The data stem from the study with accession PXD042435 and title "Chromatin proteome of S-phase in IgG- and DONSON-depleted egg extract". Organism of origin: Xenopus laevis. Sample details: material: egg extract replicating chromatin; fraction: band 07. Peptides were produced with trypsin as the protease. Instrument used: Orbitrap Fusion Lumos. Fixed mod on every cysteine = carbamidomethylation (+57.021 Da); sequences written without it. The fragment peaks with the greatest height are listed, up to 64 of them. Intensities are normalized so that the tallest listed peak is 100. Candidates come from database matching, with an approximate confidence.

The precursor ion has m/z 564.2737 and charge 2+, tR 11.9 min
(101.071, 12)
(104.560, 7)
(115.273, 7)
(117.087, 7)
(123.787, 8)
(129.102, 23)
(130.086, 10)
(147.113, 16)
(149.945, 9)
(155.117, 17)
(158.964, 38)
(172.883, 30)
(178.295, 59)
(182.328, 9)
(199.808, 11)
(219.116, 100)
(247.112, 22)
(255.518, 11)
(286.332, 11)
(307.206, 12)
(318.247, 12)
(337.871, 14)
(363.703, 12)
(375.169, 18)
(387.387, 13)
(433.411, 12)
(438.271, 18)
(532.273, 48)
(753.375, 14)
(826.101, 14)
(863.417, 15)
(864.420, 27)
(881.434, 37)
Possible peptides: {"M(ox)VQEADKYK": "confident, 98%"}
Mods: oxidation on M1
Monoisotopic mass: 1126.5329 Da
Error: -0.0 ppm
Protein: Heat shock 70 kDa protein (hspa1l.S, Q8AVE2)
Residues: 518-526
Protein's organism: Xenopus laevis
Residues whose order the peaks leave open: M1-V2, E4-D6, K7-Y8
Annotation:
Q immonium 101.071
y1-H2O 129.102
y1-NH3 130.086
y1 147.113
a2 219.116
b2 247.112
b3 375.169
y3 438.271
precursor-CH4SO^2+ 532.273
y6 753.375
y7-H2O 863.417
y7 881.434